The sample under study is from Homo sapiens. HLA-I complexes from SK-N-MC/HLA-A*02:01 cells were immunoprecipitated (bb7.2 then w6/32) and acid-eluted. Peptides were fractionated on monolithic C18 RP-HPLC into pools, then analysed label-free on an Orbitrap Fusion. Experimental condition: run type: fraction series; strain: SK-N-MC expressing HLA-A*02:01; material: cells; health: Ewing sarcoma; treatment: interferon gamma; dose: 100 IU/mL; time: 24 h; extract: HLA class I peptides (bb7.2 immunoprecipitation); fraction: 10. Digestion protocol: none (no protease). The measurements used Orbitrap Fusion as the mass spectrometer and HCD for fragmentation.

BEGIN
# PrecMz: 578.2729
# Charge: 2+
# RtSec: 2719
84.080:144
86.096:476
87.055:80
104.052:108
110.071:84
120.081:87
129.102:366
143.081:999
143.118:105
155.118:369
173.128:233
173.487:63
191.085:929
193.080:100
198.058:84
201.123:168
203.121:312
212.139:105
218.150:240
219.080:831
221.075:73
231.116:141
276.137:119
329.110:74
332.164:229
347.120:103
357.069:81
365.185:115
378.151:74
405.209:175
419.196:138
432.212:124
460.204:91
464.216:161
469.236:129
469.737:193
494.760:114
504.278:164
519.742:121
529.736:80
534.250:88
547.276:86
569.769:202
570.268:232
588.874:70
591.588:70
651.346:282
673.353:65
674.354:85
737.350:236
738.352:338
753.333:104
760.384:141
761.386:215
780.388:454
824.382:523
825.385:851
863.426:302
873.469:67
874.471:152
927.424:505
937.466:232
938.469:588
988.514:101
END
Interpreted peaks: 218.150 y2+ | 365.185 y3+ | 737.350 y7+ | 824.382 y8+ | 937.466 y9+ | 469.236 y9++ | 219.080 b2+ | 332.164 b3+ | 419.196 b4+ | 201.123 y2-NH3+ | 673.353 y7-CH4SO+ | 760.384 y8-CH4SO+ | 873.469 y9-CH4SO+ | 191.085 a2+ | 347.120 internal-SGSD | 84.080 K-NH3 immonium | 86.096 L/I immonium | 104.052 M immonium
Peptide call: SMLSGSDLM(+15.99)KA (99%)
PTMs: oxidation on M9 | Molecular formula: C46H82N12O18S2 | Precursor error: +0.1 ppm | Matched intensity: 34% | Bond coverage: 5 of 10 | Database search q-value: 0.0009 | Protein: Rho GTPase-activating protein SYDE2 (SYDE2, Q5VT97) | Residues: 405-415 | Stretches of unproven order: S1-M2, G5-L8, K10-A11